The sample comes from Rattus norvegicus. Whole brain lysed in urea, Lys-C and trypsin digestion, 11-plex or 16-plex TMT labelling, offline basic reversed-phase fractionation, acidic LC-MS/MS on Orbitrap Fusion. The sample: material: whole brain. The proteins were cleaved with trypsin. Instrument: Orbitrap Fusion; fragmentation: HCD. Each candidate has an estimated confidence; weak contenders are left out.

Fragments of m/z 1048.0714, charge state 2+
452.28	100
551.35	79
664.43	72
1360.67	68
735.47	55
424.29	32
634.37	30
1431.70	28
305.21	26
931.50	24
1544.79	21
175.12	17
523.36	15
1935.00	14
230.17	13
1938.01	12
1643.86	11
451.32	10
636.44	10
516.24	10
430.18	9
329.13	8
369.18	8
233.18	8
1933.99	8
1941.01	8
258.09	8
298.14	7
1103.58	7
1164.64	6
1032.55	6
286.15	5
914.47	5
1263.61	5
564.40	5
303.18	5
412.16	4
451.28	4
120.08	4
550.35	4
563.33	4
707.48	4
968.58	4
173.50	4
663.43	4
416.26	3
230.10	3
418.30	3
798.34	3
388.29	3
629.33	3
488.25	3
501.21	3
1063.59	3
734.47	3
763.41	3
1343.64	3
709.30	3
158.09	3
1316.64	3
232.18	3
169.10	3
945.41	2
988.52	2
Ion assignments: 175.12 -> y1 +R; 303.18 -> y2 +Q; 416.26 -> y3 +I; 563.33 -> y4 +F; 634.37 -> y5 +A; 763.41 -> y6 +E; 931.50 -> y8 +PA; 1032.55 -> y9 +T; 1103.58 -> y10 +A; 1263.61 -> y11 +C(+57.02); 1360.67 -> y12 +P; 1431.70 -> y13 +A; 1544.79 -> y14 +L; 1643.86 -> y15 +V; 452.28 -> b1 +(+304.21)-F; 551.35 -> b2 +V; 664.43 -> b3 +L; 735.47 -> b4 +A; 1063.59 -> b7 +PC(+57.02)A; 1164.64 -> b8 +T; 158.09 -> y1-NH3; 286.15 -> y2-NH3; 914.47 -> y8-NH3; 1343.64 -> y12-NH3; 424.29 -> a1; 523.36 -> a2; 636.44 -> a3; 707.48 -> a4; 169.10 -> int(AP); 230.10 -> int(PC(+57.02)-CO); 258.09 -> int(PC(+57.02)); 298.14 -> int(PAE); 329.13 -> int(APC(+57.02)); 369.18 -> int(PAEA); 430.18 -> int(PC(+57.02)AT); 516.24 -> int(PAEAF); 629.33 -> int(PAEAFI); 120.08 -> imm. F; 305.21 -> intact tag
Best match: (+304.21)-FVLAPC(+57.02)ATPAEAFIQR (very high, 99%)
Precursor mass error: +1.2 ppm; Bond coverage: 14 of 15; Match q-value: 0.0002; Neutral mass: 2094.128 Da; Residues whose order the peaks leave open: P9-A10